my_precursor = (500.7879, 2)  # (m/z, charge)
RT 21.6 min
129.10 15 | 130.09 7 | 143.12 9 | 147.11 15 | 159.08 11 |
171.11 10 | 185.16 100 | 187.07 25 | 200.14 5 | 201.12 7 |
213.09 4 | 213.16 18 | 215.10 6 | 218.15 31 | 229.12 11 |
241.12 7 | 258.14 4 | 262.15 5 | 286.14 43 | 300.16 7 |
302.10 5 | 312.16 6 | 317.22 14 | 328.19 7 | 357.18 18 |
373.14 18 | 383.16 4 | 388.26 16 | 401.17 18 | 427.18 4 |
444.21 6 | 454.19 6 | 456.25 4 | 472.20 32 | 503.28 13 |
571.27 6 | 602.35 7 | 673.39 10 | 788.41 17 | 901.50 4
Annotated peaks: a2 (185.16), int(DAV) (286.14), y2 (218.15), int(DA) (187.07), int(AVDA) (357.18), int(DAVD) (401.17), b2 (213.16), y8 (788.41), y4 (388.26), y1-H2O (129.10), y1 (147.11), y3 (317.22), y5 (503.28), int(LD) (229.12), int(DA-CO) (159.08), y7 (673.39), int(AV) (171.11), int(AV-CO) (143.12), int(LDA) (300.16), y1-NH3 (130.09), b3 (328.19), y6 (602.35), y2-NH3 (201.12), int(VD) (215.10), y2-H2O (200.14), y9 (901.50)
Match: VLDAVDAVAK
Match probability: 0.99
Chemical formula: C44H77N11O15; Precursor mass error: +1.2 ppm; Measured neutral mass: 999.561 Da; Order not fixed by the main ion series: none

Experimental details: Cleaved with trypsin. Spectra from Q Exactive.